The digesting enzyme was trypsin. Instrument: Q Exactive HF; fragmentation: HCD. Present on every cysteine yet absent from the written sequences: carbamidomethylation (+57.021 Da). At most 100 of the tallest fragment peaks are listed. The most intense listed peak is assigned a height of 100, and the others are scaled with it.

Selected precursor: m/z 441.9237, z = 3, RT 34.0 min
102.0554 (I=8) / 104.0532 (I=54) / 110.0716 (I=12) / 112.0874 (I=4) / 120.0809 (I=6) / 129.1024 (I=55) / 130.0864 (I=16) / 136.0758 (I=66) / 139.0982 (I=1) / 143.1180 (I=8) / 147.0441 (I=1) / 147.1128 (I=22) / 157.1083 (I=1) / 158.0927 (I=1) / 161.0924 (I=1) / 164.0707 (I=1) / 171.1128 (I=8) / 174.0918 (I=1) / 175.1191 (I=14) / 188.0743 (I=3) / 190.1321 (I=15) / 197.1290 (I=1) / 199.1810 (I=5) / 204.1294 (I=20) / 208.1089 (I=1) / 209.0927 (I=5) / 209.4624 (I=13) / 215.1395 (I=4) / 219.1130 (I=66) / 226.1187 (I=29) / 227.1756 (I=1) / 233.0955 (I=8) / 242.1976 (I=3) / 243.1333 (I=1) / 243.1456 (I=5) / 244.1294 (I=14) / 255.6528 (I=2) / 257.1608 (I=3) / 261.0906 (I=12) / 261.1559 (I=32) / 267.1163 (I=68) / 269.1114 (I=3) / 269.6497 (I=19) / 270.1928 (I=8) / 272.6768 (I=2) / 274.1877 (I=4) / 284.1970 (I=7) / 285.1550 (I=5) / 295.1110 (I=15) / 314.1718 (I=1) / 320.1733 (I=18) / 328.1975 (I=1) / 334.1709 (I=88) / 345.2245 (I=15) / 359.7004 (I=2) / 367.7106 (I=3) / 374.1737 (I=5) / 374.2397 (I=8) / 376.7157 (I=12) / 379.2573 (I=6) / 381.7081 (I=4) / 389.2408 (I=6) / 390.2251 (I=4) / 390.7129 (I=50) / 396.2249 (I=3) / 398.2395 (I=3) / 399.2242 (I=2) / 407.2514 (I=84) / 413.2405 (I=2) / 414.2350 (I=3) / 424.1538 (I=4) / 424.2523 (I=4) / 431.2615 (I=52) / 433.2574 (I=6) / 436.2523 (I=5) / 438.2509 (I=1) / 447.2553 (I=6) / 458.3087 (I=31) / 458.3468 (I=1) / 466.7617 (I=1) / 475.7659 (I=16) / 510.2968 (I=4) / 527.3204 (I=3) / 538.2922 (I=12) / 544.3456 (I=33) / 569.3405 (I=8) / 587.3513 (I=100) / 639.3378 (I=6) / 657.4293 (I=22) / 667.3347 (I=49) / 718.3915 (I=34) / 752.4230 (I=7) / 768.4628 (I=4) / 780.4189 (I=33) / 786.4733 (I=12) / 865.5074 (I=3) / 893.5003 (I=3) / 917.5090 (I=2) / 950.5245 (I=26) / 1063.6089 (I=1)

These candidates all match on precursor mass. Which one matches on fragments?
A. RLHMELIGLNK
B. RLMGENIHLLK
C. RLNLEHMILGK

Selected: A, RLHMELIGLNK. Compare the matched b and y ions: 23 for A, 2 for B and 2 for C.

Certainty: high
Annotated peaks:
| m/z | ion |
|---|---|
| 147.1128 | y(1) |
| 261.1559 | y(2) |
| 374.2397 | y(3) |
| 431.2615 | y(4) |
| 544.3456 | y(5) |
| 272.6768 | y(5)++ |
| 657.4293 | y(6) |
| 786.4733 | y(7) |
| 917.5090 | y(8) |
| 270.1928 | b(2) |
| 407.2514 | b(3) |
| 204.1294 | b(3)++ |
| 538.2922 | b(4) |
| 269.6497 | b(4)++ |
| 667.3347 | b(5) |
| 334.1709 | b(5)++ |
| 780.4189 | b(6) |
| 390.7129 | b(6)++ |
| 893.5003 | b(7) |
| 447.2553 | b(7)++ |
| 950.5245 | b(8) |
| 475.7659 | b(8)++ |
| 1063.6089 | b(9) |
| 129.1024 | y(1)-H2O |
| 130.0864 | y(1)-NH3 |
| 243.1456 | y(2)-H2O |
| 244.1294 | y(2)-NH3 |
| 414.2350 | y(4)-NH3 |
| 527.3204 | y(5)-NH3 |
| 768.4628 | y(7)-H2O |
| 389.2408 | b(3)-H2O |
| 390.2251 | b(3)-NH3 |
| 381.7081 | b(6)-H2O++ |
| 438.2509 | b(7)-H2O++ |
| 466.7617 | b(8)-H2O++ |
| 242.1976 | a(2) |
| 379.2573 | a(3) |
| 510.2968 | a(4) |
| 639.3378 | a(5) |
| 752.4230 | a(6) |
| 865.5074 | a(7) |
| 436.2523 | prec-NH3+++ |
| 143.1180 | internal IG-CO |
| 171.1128 | internal IG |
| 199.1810 | internal LI-CO |
| 215.1395 | internal EL-CO |
| 227.1756 | internal LI |
| 233.0955 | internal ME-CO |
| 243.1333 | internal EL |
| 261.0906 | internal ME |
| 284.1970 | internal LIG |
| 285.1550 | internal GLN |
| 374.1737 | internal MEL |
| 398.2395 | internal IGLN |
| 413.2405 | internal ELIG |
| 102.0554 | imm. E |
| 104.0532 | imm. M |
| 110.0716 | imm. H |
| 112.0874 | imm. R-NH3 |
Probably co-isolated: YMELAVR [z=2] - y(1) 175.1191, y(2) 274.1877, b(2) 295.1110, y(3) 345.2245, b(3) 424.1538, y(4) 458.3087, y(5) 587.3513, y(6) 718.3915